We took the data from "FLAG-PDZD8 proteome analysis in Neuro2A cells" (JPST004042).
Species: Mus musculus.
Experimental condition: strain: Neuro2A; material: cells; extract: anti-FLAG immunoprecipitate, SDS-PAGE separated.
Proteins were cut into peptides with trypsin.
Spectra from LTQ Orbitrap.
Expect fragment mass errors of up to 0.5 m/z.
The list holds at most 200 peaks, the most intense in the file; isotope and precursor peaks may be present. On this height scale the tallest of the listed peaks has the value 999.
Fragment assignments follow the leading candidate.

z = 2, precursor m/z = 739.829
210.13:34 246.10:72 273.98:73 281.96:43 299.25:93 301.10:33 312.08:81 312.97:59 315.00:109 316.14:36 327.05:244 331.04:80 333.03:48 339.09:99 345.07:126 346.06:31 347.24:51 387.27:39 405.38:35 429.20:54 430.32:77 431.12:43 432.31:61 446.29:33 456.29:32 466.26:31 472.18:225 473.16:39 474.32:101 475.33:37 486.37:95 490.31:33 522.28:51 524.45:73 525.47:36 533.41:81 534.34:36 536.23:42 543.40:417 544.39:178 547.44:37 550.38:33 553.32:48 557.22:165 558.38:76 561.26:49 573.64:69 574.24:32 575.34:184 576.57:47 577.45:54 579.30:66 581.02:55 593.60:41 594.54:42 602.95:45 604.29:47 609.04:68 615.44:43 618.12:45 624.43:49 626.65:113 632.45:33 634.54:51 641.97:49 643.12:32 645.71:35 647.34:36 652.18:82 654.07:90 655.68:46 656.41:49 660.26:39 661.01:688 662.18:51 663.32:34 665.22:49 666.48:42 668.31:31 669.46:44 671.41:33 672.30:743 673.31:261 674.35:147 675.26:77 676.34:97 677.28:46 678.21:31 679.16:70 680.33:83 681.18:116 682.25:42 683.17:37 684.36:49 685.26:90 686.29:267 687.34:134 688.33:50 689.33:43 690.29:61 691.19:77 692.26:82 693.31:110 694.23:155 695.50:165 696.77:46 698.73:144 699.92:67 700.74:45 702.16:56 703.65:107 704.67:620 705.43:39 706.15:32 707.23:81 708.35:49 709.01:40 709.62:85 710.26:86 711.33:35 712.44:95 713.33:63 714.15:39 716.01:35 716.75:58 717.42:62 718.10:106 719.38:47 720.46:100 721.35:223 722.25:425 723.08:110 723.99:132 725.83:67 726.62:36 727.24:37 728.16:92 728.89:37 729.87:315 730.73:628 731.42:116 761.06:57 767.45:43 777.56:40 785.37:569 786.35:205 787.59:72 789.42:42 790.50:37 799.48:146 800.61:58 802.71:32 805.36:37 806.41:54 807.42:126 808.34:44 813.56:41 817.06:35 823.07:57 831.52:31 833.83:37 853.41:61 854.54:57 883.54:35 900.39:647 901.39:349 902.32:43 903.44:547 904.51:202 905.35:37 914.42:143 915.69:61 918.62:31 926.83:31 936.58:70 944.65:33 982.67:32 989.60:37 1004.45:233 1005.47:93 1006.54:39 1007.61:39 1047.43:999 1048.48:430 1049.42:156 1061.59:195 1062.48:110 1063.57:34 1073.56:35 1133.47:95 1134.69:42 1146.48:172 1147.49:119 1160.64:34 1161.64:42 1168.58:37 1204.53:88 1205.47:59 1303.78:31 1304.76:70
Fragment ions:
y2 312.08
y3 472.18
y4 543.40
y5 672.30
y6 785.37
y7 900.39
y8 1047.43
y9 1146.48
y10²⁺ 661.01
y11²⁺ 704.67
b3 333.03
b5 579.30
b6 694.23
b7 807.42
b5-H2O 561.26
b6-H2O 676.34
precursor-H2O²⁺ 730.73
y3 iso1 473.16
y4 iso1 544.39
y5 iso1 673.31
b6-H2O iso1 677.28
y6 iso1 786.35
b7 iso1 808.34
y7 iso1 901.39
y8 iso1 1048.48
y9 iso1 1147.49
Peptide: ASC[+71.0371]VFDIEAC[+57.0215]HR [0.90]
Modifications: propionamide on C3 and carbamidomethylation on C10
Chemical formula: C61H95N19O20S2
Calculated monoisotopic mass: 1477.6442 Da
Matched intensity: 38%
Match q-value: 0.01
Neutral mass: 1477.643 Da
Order not fixed by the main ion series: H11-R12